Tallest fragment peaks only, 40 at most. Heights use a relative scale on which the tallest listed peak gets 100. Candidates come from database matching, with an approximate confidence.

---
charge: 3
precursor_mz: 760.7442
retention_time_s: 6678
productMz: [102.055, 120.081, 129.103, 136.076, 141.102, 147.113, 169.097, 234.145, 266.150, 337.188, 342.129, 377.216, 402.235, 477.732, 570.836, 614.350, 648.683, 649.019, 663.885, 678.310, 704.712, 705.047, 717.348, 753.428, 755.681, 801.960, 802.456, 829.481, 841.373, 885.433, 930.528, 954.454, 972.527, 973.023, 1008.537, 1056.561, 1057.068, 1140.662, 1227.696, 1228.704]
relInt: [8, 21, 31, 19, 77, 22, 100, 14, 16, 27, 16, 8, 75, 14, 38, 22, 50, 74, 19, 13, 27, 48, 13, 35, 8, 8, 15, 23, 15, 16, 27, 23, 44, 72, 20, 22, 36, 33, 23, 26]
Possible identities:
1. PAPAPDEYLVSPITGEKIPASK [very strong, 99%]
Error: +2.6 ppm
Cleavages seen: 13 of 21
Protein match: Splicing factor 3A subunit 1 (SF3A1, Q15459)
Location: 403-424
Measured neutral mass: 2279.211 Da
Order not fixed by the main ion series: P1-A2, P5-E7, P12-I13, G15-I18, P19-A20
Annotation:
| m/z | ion |
|---|---|
| 102.055 | immonium E |
| 129.103 | y1-H2O |
| 136.076 | immonium Y |
| 141.102 | a2 |
| 147.113 | y1 |
| 169.097 | b2 |
| 234.145 | y2 |
| 266.150 | b3 |
| 337.188 | b4 |
| 342.129 | PDE internal |
| 402.235 | y4 |
| 570.836 | y11++ |
| 614.350 | y12++ |
| 663.885 | y13++ |
| 678.310 | b7 |
| 704.712 | y20+++ |
| 705.047 | y20+++ M+1 |
| 717.348 | PDEYLV internal |
| 801.960 | y15++ |
| 829.481 | y8 |
| 841.373 | b8 |
| 930.528 | y9 |
| 954.454 | b9 |
| 972.527 | y18++ |
| 973.023 | y18++ M+1 |
| 1056.561 | y20++ |
| 1057.068 | y20++ M+1 |
| 1140.662 | y11 |
| 1227.696 | y12 |
| 1228.704 | y12 M+1 |

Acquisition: Organism(s): Homo sapiens. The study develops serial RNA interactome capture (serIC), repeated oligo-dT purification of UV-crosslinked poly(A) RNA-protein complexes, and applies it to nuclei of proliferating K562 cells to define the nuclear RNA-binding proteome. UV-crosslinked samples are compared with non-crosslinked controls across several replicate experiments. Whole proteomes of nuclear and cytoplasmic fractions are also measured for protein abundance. Experimental condition: strain: K562; material: nuclear fraction; extract: total protein; method: nanoLC-MS/MS Q Exactive Plus, data-dependent. The data were collected using HCD fragmentation.